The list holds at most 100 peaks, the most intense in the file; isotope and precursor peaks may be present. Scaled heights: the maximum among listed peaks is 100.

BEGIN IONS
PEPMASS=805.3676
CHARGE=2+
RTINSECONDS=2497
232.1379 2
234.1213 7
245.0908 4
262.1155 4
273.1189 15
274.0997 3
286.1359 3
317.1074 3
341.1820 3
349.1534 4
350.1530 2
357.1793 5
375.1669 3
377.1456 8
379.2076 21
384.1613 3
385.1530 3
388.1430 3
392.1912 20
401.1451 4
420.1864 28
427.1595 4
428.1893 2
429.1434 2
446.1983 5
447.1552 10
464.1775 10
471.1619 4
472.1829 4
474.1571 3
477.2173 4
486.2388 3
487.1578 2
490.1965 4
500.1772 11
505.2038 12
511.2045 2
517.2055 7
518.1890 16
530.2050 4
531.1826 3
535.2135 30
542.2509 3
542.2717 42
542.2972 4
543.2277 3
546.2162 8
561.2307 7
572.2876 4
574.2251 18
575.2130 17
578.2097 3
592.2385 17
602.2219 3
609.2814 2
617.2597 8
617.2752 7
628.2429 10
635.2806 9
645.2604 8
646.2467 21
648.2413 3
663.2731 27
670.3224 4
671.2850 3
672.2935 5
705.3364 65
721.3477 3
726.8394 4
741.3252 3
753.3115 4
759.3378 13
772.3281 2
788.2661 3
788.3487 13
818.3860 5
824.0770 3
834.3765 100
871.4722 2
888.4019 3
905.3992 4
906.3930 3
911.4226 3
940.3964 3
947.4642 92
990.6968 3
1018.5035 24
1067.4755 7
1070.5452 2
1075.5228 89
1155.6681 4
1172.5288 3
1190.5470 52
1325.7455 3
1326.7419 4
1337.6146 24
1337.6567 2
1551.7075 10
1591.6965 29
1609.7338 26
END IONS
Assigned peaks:
ion	m/z
y2 +GR	232.1379
y3 +F	379.2076
y4 +Y	542.2717
y5 +Y	705.3364
y6 +E	834.3765
y7 +I	947.4642
y8 +A	1018.5035
y9 +G	1075.5228
y10 +D	1190.5470
y11 +F	1337.6146
b3 +ASN	273.1189
b4 +F	420.1864
b5 +D	535.2135
b6 +G	592.2385
b7 +A	663.2731
b9 +IE	905.3992
y10-H2O	1172.5288
b5-H2O	517.2055
b5-NH3	518.1890
b6-H2O	574.2251
b6-NH3	575.2130
b7-H2O	645.2604
b7-NH3	646.2467
b8-NH3	759.3378
a4	392.1912
a7	635.2806
precursor	1609.7338
int SNF	349.1534
int DGAI	357.1793
int NFD	377.1456
int SNFD	464.1775
Peptide call: ASNFDGAIEYYFGR
Reliability: 99%
Calculated monoisotopic mass: 1608.7209 Da | Bonds covered: 10 of 13 | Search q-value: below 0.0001 | Source protein: TonB-dependent receptor (CCNA_01021, A0A0H3C6A4)

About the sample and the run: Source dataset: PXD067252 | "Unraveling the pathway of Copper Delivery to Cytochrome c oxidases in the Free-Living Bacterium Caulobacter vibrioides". The material is from Caulobacter vibrioides NA1000. Protein digestion was performed with trypsin. Acquisition was done on timsTOF Pro.